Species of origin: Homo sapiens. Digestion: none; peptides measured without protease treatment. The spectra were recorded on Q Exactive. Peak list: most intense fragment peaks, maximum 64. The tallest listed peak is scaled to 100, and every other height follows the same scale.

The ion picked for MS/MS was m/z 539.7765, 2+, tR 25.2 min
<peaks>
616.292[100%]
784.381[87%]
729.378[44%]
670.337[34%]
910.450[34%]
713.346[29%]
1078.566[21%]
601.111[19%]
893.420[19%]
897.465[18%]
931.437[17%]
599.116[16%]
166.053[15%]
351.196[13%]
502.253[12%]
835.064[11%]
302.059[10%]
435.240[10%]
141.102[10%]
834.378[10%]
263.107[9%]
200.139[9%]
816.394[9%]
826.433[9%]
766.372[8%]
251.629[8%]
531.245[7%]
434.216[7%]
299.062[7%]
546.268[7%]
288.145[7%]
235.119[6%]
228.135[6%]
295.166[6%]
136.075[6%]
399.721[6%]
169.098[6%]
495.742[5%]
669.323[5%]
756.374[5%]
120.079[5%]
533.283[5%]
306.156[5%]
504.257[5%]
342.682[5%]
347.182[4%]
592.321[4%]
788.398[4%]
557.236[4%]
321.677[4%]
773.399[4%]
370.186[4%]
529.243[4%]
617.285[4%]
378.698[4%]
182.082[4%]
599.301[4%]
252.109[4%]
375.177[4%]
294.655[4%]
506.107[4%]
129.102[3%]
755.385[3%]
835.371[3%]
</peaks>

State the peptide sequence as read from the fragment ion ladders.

At charge 2+, a precursor m/z of 539.7765 gives a neutral mass of 1077.538 Da.

The y ladder begins at 19.018 (water plus a proton) and is read from the C-terminus:
y1 182.082: +163.064 = Y
y2 295.166: +113.084 = L/I
y4 546.268: +251.102 = possibly H + N
y6 773.399: +227.131 = possibly A + R, or L/I + N, or Q + V
y7 910.450: +137.051 = H
Taking the last y ion from MH+ leaves 168.10 = possibly A + P

Series: b; read from: N-terminus; start: a proton (1.007):
b2 169.098: +168.091 = possibly A + P
b3 306.156: +137.058 = H
b4 434.216: +128.060 = Q
b5 533.283: +99.067 = V
b6 670.337: +137.054 = H
b7 784.381: +114.044 = N
b8 897.465: +113.084 = L/I
Subtract the last b ion from the whole peptide (MH+, less water): 163.07 = Y

The steps fix {168.091}HQVHNLY, where a mass stands for residues that they leave open. Read L as L or I.

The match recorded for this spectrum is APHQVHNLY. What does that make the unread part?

168.091 = AP (calculated 168.090)
Whole peptide: calculated 1077.536 Da, measured 1077.538.

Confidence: 99%
Annotation:
imm(Y): 136.075
a_2+: 141.102
b_2+: 169.098
y_1+: 182.082
b_3-H2O+: 288.145
y_2+: 295.166
b_3+: 306.156
b_4+: 434.216
y_8-NH3++: 495.742
internal HQVH: 502.253
y_8++: 504.257
y_4-NH3+: 529.243
b_5+: 533.283
y_4+: 546.268
internal PHQVH: 599.301
b_6+: 670.337
internal PHQVHN: 713.346
y_6-NH3+: 756.374
b_7-H2O+: 766.372
y_6+: 773.399
b_7+: 784.381
y_7-NH3+: 893.420
b_8+: 897.465
y_7+: 910.450